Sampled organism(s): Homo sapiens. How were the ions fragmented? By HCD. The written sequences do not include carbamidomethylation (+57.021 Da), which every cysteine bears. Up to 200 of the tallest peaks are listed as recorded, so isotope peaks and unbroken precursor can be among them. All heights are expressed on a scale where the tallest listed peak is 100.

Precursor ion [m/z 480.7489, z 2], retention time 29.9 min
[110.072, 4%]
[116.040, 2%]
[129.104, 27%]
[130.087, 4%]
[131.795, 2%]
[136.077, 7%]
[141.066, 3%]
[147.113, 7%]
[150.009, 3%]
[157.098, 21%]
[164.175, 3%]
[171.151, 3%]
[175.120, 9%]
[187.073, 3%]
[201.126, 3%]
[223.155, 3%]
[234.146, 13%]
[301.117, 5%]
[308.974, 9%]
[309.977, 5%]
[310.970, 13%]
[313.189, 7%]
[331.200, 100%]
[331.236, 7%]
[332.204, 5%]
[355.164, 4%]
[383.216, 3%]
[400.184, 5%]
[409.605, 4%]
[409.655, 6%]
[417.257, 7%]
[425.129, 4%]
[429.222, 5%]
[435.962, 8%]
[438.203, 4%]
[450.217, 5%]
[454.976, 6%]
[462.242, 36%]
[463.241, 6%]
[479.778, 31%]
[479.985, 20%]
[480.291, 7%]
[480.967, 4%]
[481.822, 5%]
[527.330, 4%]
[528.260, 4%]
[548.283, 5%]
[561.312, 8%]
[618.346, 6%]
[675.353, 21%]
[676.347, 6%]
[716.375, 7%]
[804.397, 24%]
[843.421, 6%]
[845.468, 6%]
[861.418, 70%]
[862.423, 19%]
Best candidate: VGENVMPSK
Confidence: 99%
Other contenders: none close
Calculated mass: 959.4746 Da
Precursor error: +9.0 ppm
Intensity explained: 60%
Protein: Alpha-1,3-mannosyl-glycoprotein 4-beta-N-acetylglucosaminyltransferase C (MGAT4C, Q9UBM8)
Position in protein: 413-421
Species: Homo sapiens
Measured neutral mass: 959.483 Da
Order taken from the database: none
Assignments: 129.104: a2; 130.087: y1-NH3; 147.113: y1; 157.098: b2; 187.073: internal GE; 234.146: y2; 301.117: internal GEN; 313.189: y3-H2O; 331.200: y3; 332.204: y3+i; 400.184: b4; 462.242: y4; 561.312: y5; 675.353: y6; 804.397: y7; 861.418: y8; 862.423: y8+i